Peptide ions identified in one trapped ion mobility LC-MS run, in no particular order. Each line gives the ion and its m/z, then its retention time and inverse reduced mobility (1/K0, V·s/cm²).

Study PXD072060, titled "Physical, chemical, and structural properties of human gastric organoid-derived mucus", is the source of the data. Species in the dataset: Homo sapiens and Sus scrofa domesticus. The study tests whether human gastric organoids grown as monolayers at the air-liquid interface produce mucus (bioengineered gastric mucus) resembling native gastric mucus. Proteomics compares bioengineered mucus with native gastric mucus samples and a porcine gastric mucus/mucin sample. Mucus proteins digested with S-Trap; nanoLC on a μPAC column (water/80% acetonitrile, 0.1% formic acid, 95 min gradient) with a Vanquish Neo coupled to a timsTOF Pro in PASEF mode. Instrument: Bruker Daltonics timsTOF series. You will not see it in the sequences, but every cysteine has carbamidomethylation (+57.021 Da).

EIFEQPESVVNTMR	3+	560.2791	40.9	0.817
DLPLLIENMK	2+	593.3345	49.1	0.887
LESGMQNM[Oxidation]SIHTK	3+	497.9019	14.7	0.778
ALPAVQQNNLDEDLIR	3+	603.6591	41.8	0.832
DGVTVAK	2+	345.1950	5.2	0.679
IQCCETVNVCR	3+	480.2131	18.6	0.755